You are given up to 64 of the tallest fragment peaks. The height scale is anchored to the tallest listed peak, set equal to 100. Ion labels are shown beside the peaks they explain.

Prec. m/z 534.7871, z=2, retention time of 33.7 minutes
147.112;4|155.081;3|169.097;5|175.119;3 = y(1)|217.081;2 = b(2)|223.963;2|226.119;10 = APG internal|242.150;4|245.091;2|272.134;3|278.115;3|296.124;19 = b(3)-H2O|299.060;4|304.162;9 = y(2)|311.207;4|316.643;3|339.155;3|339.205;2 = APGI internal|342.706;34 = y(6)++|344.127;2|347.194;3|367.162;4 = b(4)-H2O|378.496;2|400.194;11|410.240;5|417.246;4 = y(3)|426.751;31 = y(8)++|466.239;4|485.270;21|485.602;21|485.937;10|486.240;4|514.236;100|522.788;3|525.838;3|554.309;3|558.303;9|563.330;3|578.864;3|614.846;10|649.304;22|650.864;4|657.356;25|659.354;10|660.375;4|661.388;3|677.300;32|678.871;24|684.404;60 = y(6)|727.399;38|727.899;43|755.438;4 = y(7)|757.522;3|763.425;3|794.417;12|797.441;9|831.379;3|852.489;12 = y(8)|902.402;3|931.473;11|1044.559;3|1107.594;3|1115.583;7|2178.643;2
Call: ESPAPGIIER
Est. probability: 99%
Alternatives: none
Modified residues: none
Precursor error: -1.4 ppm
Bonds covered: 6 of 9
Measured neutral mass: 1067.560 Da

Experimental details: Species of origin: Synechocystis sp. PCC 6803 substr. GT-S. Conditions of this sample: treatment: BS3 chemical cross-linking. Protein digestion was performed with trypsin. The mass spectrometer was Q Exactive HF.